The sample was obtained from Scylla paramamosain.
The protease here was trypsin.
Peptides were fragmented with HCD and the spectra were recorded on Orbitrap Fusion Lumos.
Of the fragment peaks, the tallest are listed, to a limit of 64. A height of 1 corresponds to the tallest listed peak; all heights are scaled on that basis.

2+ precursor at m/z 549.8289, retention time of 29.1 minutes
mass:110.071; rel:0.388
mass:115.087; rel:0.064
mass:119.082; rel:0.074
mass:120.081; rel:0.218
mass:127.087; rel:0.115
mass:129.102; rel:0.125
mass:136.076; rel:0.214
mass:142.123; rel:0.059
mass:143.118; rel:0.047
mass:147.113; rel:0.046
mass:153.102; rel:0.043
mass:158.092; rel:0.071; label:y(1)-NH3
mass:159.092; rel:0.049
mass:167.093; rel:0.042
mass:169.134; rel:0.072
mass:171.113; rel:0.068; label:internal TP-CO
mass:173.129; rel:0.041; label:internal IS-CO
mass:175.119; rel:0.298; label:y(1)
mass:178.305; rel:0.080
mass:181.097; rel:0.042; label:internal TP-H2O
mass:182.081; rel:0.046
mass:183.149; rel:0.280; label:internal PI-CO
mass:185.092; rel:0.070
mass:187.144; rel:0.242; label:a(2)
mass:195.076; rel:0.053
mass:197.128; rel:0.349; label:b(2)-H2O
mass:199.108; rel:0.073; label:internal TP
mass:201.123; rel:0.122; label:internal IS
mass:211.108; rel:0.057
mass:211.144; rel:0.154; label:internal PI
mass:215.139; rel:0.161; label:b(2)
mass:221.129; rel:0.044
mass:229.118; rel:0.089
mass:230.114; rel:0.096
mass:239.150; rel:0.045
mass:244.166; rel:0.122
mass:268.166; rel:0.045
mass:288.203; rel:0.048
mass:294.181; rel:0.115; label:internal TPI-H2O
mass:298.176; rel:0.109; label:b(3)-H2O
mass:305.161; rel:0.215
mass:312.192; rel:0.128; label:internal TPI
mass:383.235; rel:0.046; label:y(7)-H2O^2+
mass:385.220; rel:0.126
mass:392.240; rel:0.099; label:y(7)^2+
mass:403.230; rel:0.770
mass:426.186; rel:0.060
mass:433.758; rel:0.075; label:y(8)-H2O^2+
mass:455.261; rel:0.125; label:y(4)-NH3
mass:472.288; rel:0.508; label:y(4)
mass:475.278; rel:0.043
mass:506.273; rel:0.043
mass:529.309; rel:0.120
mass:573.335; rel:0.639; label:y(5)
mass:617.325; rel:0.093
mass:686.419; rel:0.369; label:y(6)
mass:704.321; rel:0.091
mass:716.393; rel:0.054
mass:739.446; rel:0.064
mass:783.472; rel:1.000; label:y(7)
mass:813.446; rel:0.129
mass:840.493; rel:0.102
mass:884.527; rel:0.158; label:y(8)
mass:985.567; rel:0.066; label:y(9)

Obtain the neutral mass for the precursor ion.
Neutral mass: 1097.643 Da; formula: (m/z − 1.00728) × 2.

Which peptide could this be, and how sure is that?
1. LTTPITPISR - 99%

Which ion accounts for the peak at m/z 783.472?
At m/z 783.472: y(7), corresponding to the last 7 residues (PITPISR), charge 1+.

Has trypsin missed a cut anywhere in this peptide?
Missed cleavages: none.

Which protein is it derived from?
Discoidal lipoprotein and beta-glucan binding protein (A0A7T1ND56), residues 2598 to 2607; number of other genes with the same peptide: 1.

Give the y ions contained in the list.
y1, y4, y5, y6, y7, y8 and y9.